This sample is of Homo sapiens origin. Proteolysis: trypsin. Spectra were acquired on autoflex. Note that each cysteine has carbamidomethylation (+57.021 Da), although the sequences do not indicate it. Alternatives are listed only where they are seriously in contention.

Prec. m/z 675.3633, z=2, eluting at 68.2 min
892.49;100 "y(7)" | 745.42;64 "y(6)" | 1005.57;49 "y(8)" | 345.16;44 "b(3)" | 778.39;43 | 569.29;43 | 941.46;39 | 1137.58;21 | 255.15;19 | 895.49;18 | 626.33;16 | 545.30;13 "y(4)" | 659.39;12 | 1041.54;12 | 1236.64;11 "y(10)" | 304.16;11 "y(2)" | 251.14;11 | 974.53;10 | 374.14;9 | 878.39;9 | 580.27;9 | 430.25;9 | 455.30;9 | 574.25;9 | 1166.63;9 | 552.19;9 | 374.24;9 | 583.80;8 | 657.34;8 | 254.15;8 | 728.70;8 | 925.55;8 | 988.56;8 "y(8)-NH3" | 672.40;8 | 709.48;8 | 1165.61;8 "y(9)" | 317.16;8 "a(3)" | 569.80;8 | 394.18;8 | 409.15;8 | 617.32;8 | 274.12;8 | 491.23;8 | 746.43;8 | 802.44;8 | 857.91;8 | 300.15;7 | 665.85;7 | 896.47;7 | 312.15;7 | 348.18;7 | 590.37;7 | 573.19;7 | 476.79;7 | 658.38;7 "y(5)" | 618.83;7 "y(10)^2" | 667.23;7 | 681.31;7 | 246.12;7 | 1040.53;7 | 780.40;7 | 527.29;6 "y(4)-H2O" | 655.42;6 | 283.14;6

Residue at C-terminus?
Arginine, R.

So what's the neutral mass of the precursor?
Taking the proton mass 1.00728 off the m/z and then multiplying by 2 gives 1348.712 Da.

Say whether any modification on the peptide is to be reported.
None to report.

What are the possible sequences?
IACIFSIQLER
Assignment confidence: 99%
Also possible: none
Probable co-eluting peptide: VLPVYMNCLLK (2+), giving y(6) 778.39, y(7) 941.46, y(8) 1040.53, y(9) 1137.58